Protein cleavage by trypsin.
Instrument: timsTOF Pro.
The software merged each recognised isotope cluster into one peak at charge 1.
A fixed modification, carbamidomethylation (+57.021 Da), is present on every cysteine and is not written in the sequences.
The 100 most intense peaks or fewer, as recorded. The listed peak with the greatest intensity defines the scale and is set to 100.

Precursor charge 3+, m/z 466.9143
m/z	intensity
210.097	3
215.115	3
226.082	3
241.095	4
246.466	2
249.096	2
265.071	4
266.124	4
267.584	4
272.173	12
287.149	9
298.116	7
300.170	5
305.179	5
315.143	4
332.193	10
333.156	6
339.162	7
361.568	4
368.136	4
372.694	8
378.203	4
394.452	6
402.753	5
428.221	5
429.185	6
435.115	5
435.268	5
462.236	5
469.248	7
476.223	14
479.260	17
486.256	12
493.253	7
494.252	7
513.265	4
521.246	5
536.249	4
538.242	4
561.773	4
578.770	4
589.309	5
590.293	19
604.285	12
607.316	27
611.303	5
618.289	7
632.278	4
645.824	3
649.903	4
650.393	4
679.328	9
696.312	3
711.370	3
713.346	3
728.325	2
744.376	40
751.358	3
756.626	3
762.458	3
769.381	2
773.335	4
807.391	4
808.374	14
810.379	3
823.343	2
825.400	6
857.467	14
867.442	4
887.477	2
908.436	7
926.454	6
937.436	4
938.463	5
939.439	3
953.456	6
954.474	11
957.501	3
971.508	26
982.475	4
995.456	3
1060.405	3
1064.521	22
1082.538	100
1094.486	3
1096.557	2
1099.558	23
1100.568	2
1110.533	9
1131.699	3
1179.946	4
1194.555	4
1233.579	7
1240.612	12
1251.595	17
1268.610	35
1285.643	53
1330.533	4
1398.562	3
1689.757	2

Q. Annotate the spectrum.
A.
y3 +GQK 332.193
y4 +F 479.260
y5 +Q 607.316
y6 +H 744.376
y6++ 372.694
y7 +L 857.467
y8 +N 971.508
y8++ 486.256
y9 +Q 1099.558
y10 +W 1285.643
b2 +LW 300.170
b3 +Q 428.221
y4-NH3 462.236
y5-NH3 590.293
y8-NH3 954.474
y9-NH3 1082.538
y10-NH3 1268.610
b10-NH3++ 618.289
a2 272.173
internal HQ 266.124
internal WQ-CO 287.149
internal WQ 315.143
internal QFG 333.156
internal WQN 429.185
internal QNLH 493.253
y9 isotope 1100.568

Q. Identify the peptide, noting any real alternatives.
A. LWQNLHQFGQK (very strong)

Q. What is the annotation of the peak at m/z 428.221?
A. That peak, m/z 428.221, is b3: the first 3 residues (LWQ), charge 1+.

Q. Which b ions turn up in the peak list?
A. b2 and b3.

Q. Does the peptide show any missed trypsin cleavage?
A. Zero.

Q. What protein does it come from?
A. Expressed sequence AU018091 (AU018091, E9PWS4), residues 51 to 61.